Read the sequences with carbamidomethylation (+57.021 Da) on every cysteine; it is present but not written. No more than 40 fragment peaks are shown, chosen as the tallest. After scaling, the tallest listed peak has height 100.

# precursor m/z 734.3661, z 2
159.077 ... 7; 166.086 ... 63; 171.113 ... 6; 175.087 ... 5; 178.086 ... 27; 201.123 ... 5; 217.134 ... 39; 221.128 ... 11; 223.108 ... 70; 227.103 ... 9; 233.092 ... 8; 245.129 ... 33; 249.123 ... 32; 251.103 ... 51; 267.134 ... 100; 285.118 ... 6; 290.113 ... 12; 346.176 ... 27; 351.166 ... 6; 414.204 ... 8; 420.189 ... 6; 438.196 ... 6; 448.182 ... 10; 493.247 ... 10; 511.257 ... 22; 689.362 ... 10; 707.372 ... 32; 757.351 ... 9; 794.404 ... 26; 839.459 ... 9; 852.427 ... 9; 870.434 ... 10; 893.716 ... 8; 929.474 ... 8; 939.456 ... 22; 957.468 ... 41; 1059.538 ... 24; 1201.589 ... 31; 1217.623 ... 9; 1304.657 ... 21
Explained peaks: y1 +F at 166.09, y2 +T at 267.13, y3 +F at 414.20, y4 +P at 511.26, y7 +KLS at 839.46, y9 +GY at 1059.54, y11 +GT at 1217.62, y12 +S at 1304.66, b2 +YS at 251.10, b7 at 757.35, b8 +L at 870.43, b9 +S at 957.47, b11 +PF at 1201.59, y2-H2O at 249.12, y4-H2O at 493.25, b2-H2O at 233.09, b3-H2O at 290.11, b5-H2O at 448.18, b8-H2O at 852.43, b9-H2O at 939.46, a2 at 223.11, a9 at 929.47, int GT at 159.08, int LS at 201.12, int PF-CO at 217.13, int PF at 245.13, int PFT at 346.18
Top candidate: YSGTGYKLSPFTF
Chance of being right: 90%
Other contenders: -
PTMs: none; Elemental formula: C71H98N14O20; Explained intensity: 81%; Bond coverage: 10 of 12; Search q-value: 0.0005; From protein: V-type proton ATPase subunit a (Tcirg1, Q91W06); Protein positions: 817-829; Organism: Mus musculus; Neutral mass: 1466.718 Da; Residues the ladder does not order: G3-T4, G5-Y6

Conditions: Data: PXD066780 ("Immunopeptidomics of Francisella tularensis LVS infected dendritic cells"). Take into account that no protease digestion was applied to these peptides. Spectrometer: Q Exactive.